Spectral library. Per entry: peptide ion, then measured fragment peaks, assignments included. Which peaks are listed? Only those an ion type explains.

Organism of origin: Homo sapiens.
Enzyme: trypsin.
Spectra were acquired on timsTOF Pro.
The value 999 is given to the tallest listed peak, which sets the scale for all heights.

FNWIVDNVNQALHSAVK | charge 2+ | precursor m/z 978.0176
317.218	79	y3
404.249	249	y4
414.213	95	internal NWI
430.192	84	b3-H2O
448.201	999	b3
541.309	539	y5
561.281	717	b4
654.396	284	y6
660.344	317	b5
725.436	308	y7
754.418	112	y14 2+
775.367	129	b6
776.384	117	b13 2+
838.943	101	y15-NH3 2+
847.448	297	y15 2+
967.527	386	y9
969.004	255	parent-H2O 2+
1180.634	107	y11
1295.672	325	y12
1377.720	81	y13-NH3
1394.734	416	y13
1507.823	98	y14
1508.814	120	y14 iso1
Estimated confidence: very strong

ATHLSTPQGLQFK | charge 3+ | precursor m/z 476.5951
292.142	76	b3-H2O
294.182	154	y2
299.174	110	internal QGL
310.152	298	b3
320.172	39	internal HLS-H2O
338.183	50	internal HLS
395.241	94	a4
396.227	49	internal PQGL
400.719	183	y7-NH3 2+
409.235	170	y7 2+
410.208	66	b8-NH3 2+
422.240	139	y3
423.237	381	b4
439.232	107	internal THLS
446.243	57	internal GLQF
492.257	275	b5-H2O
510.267	266	b5
524.282	43	internal PQGLQ
535.326	159	y4
575.322	38	y5-NH3
583.317	62	a6
592.345	999	y5
593.304	500	b6-H2O
611.315	374	b6
671.348	31	internal PQGLQF
690.359	39	b7-H2O
703.377	590	y6-NH3
708.365	51	b7
720.404	285	y6
800.435	71	y7-NH3
817.457	235	y7
Estimated confidence: very strong

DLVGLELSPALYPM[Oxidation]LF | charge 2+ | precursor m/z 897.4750
229.118	64	b2
245.093	88	internal PM[Oxidation]
328.188	80	b3
426.214	83	y3
459.260	121	y4-CH4SO
498.289	184	b5
523.257	999	y4
627.332	209	b6
686.316	231	y5
689.330	75	internal PALYPM[Oxidation]
827.452	368	b8
967.489	127	y8
995.547	83	b10
1054.519	103	y9
1108.628	147	b11
1271.679	189	b12
Estimated confidence: strong
Also possible: DLVGLELSPALYP[Oxidation]MLF (very weak)

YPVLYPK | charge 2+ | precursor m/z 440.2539
197.131	63	internal PV
226.158	98	y2-H2O
244.168	563	y2
310.214	585	internal PVL
358.724	317	y6 2+
360.194	102	b3
407.229	546	y3
445.280	514	a4
473.274	447	b4
520.311	639	y4
570.331	86	internal PVLYP
619.382	999	y5
716.439	627	y6
Estimated confidence: very strong